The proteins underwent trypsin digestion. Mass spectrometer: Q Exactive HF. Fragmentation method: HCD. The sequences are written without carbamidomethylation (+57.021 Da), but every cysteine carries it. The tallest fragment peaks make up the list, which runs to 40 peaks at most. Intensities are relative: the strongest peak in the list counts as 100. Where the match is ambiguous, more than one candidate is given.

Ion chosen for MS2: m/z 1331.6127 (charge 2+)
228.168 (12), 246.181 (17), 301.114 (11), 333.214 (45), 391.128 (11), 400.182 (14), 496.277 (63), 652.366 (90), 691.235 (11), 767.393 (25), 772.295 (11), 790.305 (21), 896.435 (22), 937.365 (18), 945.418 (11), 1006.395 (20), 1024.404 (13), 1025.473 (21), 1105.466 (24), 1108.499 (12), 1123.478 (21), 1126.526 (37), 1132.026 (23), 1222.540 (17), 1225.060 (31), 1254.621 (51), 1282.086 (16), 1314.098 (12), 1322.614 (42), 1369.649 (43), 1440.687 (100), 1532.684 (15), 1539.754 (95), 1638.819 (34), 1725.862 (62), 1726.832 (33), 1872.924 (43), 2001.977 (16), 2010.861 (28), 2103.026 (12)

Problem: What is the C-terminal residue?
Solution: Lysine, i.e. K.

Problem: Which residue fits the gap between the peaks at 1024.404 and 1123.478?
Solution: Gap 99.074: valine (V), residue mass 99.068.

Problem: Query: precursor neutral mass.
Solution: First m/z − 1.00728, then × 2: 2661.211 Da.

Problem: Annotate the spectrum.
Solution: 246.181 is y2 +VK, 333.214 is y3 +S, 496.277 is y4 +Y, 652.366 is y6 +GV, 767.393 is y7 +D, 896.435 is y8 +E, 1025.473 is y9 +E, 1126.526 is y10 +T, 1254.621 is y11 +K, 1369.649 is y12 +D, 1440.687 is y13 +A, 1539.754 is y14 +V, 1638.819 is y15 +V, 1725.862 is y16 +S, 1872.924 is y17 +F, 2001.977 is y18 +E, 2103.026 is y19 +T, 1132.026 is y20^2 +C, 1225.060 is y22^2 +GE, 1282.086 is y23^2 +N, 400.182 is b4, 790.305 is b7 +CTE, 937.365 is b8 +F, 1024.404 is b9 +S, 1123.478 is b10 +V, 1222.540 is b11 +V, 2010.861 is b18, 228.168 is y2-H2O, 772.295 is b7-H2O, 1006.395 is b9-H2O, 1105.466 is b10-H2O, 1322.614 is p-H2O^2, 301.114 is internal NGE, 391.128 is internal ECT

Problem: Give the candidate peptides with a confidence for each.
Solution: VNGECTEFSVVADKTEEDGVYSVK
Estimated confidence: secure, 99%

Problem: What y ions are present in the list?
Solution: y2, y3, y4, y6, y7, y8, y9, y10, y11, y12, y13, y14, y15, y16, y17, y18, y19, y20, y22 and y23.

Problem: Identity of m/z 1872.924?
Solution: m/z 1872.924 is labelled y17, which refers to the last 17 residues (FSVVADKTEEDGVYSVK), charge 1+.